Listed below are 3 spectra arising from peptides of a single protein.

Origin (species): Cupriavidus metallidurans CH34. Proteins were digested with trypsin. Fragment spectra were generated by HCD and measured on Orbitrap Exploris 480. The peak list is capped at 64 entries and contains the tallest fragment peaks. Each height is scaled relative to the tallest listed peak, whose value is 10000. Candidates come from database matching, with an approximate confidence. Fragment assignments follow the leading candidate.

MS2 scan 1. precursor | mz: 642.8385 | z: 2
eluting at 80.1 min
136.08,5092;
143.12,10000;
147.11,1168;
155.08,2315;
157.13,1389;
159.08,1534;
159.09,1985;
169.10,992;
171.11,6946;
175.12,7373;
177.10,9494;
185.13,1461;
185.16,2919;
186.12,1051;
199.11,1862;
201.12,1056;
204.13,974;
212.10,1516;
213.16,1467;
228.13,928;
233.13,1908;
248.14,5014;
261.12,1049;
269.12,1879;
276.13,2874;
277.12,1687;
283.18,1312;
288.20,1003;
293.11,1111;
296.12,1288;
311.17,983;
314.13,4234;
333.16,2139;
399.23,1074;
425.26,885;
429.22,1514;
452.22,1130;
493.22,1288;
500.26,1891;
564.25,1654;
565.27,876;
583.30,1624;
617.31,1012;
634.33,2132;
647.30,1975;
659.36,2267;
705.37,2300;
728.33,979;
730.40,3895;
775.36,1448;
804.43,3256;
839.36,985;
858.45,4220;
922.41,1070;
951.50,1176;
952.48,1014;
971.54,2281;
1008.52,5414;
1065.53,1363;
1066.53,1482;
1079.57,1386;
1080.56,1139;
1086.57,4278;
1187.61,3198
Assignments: 175.12 y1 +R | 288.20 y2 +L | 659.36 y5 +WNA | 730.40 y6 +A | 858.45 y7 +Q | 971.54 y8 +L | 1086.57 y9 +D | 1187.61 y10 +T | 199.11 b2 +PT | 314.13 b3 +D | 296.12 b3-H2O | 171.11 a2 | 634.33 prec-NH3(2+) | 159.09 imm(W)
Proposed sequence: PTDLQAWNALR (firm)

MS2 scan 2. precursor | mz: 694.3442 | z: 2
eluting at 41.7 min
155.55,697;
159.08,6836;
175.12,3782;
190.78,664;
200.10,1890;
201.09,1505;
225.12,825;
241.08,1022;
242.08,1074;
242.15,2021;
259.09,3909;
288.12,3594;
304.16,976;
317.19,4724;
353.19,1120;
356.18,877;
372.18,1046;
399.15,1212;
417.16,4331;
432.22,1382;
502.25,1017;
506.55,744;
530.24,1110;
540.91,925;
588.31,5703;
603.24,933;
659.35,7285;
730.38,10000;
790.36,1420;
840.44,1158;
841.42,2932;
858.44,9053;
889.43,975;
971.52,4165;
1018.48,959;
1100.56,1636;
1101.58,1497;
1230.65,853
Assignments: 175.12 y1 +R | 317.19 y3 +AA | 432.22 y4 +D | 588.31 y6 +GV | 659.35 y7 +A | 730.38 y8 +A | 858.44 y9 +Q | 971.52 y10 +L | 1100.56 y11 +E | 159.08 b2 +SA | 288.12 b3 +E | 417.16 b4 +E | 530.24 b5 +L | 840.44 y9-H2O | 841.42 y9-NH3 | 399.15 b4-H2O | 502.25 a5 | 200.10 int(QA) | 201.09 int(AE) | 241.08 int(EE-H2O) | 242.15 int(LQ) | 259.09 int(EE)
Proposed sequence: SAEELQAAGVDAAR (firm)

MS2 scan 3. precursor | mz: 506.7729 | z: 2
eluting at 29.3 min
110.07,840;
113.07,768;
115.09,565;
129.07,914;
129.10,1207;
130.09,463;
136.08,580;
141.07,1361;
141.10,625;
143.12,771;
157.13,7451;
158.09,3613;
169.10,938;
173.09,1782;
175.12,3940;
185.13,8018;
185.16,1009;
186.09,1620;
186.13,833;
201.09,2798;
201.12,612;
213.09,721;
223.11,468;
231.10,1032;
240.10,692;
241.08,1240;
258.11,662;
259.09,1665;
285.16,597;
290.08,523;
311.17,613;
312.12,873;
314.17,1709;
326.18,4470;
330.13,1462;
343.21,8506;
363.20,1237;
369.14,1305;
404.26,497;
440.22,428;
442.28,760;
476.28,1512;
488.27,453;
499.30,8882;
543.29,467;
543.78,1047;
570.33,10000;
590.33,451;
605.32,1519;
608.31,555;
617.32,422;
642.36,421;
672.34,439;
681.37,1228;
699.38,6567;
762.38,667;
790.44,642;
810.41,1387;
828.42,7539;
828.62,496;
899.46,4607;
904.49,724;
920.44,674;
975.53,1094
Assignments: 175.12 y1 +R | 343.21 y3 +PA | 442.28 y4 +V | 499.30 y5 +G | 570.33 y6 +A | 699.38 y7 +E | 828.42 y8 +E | 899.46 y9 +A | 185.13 b2 +LA | 314.17 b3 +E | 158.09 y1-NH3 | 326.18 y3-NH3 | 681.37 y7-H2O | 810.41 y8-H2O | 157.13 a2 | 129.07 int(AG) | 141.10 int(PA-CO) | 169.10 int(PA) | 173.09 int(AE-CO) | 201.09 int(AE) | 231.10 int(EE-CO) | 240.10 int(EAG-H2O) | 241.08 int(EE-H2O) | 258.11 int(EAG) | 259.09 int(EE) | 312.12 int(AEE-H2O) | 330.13 int(AEE)
Proposed sequence: LAEEAGVPAR (firm)

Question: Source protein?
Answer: Glucose-6-phosphate isomerase (pgi, Q1LM68).

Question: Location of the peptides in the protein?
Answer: PTDLQAWNALR (2-12), LAEEAGVPAR (66-75), SAEELQAAGVDAAR (435-448).

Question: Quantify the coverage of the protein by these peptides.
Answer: 6% (35 of 541 residues).